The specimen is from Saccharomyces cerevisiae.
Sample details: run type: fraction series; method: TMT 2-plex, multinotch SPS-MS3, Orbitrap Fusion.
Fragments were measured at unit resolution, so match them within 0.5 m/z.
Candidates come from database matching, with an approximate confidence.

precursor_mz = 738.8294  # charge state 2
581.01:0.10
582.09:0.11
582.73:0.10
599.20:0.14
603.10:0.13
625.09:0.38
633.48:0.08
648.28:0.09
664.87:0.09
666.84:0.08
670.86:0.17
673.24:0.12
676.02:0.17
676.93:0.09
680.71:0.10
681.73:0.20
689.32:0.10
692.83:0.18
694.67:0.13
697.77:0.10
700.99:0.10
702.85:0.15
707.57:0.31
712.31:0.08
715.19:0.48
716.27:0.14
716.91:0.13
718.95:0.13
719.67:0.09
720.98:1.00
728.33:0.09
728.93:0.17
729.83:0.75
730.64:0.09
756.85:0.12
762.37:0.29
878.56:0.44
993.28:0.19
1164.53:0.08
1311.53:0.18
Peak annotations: 599.20 y5; 762.37 y6 +Y; 715.19 b5; 878.56 b6 +Y; 993.28 b7 +D; 1164.53 b9 +NG; 1311.53 b10 +F; 582.09 y5-NH3; 729.83 precursor-H2O++; 716.27 b5 iso1
Shortlist:
1. (+229.16)-DGDVVYDNGFM(+15.99) [99%]
PTMs: a TMT 6/10/11-plex tag on the N-terminus and oxidation on M11 | Chemical formula: C61[13C]4H94N13[15N]O23S | Intensity explained: 37% | Bond coverage: 5 of 10 | Protein match: Chitin synthase export chaperone (CHS7, P38843) | Observed mass: 1475.644 Da | Order not fixed by the main ion series: D1-V5, N8-G9